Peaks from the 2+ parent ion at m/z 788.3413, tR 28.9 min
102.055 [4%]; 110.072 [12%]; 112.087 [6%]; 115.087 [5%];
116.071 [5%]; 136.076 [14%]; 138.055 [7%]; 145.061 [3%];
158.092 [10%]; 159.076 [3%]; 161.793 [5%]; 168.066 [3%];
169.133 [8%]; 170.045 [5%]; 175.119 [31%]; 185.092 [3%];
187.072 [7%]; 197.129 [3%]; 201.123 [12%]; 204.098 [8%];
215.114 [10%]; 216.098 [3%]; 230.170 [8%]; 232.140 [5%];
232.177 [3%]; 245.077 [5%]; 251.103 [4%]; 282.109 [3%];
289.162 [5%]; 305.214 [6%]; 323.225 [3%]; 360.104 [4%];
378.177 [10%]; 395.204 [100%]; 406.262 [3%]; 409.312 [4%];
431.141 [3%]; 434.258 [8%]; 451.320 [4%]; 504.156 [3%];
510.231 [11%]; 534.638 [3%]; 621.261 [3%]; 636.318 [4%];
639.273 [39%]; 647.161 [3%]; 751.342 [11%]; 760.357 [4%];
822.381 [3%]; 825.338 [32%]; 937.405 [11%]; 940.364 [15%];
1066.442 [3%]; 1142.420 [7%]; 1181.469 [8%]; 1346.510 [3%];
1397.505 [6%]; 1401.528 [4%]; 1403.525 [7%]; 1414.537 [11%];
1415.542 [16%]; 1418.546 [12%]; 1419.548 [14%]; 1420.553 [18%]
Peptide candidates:
#1 [TMTpro]-ESDDADEDYGR, probability 0.99
Matched intensity: 63%
Cleavages seen: 9 of 10
Protein match: Nuclear ubiquitous casein and cyclin-dependent kinase substrate 1 (NUCKS1, Q9H1E3)
Protein positions: 18-28
Measured neutral mass: 1574.668 Da
Peptide ends: one end was not made by the enzyme
What each peak is:
175.12 → y1
232.14 → y2
395.20 → y3
510.23 → y4
639.27 → y5
825.34 → y7
940.36 → y8
1142.42 → y10
434.26 → b1
636.32 → b3
751.34 → b4
822.38 → b5
937.41 → b6
1066.44 → b7
1181.47 → b8
158.09 → y1-NH3
215.11 → y2-NH3
378.18 → y3-NH3
621.26 → y5-H2O
406.26 → a1
159.08 → internal DA-CO
187.07 → internal DA
245.08 → internal DE
360.10 → internal DED
431.14 → internal DADE
102.06 → imm(E)
112.09 → imm(R-NH3)
136.08 → imm(Y)
305.21 → cleaved tag

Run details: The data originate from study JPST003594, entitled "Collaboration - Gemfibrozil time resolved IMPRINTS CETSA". Taxonomy: Homo sapiens. Experimental condition: strain: PC3; fraction: 8. Peptides were produced with trypsin as the protease. Setup: Q Exactive, HCD.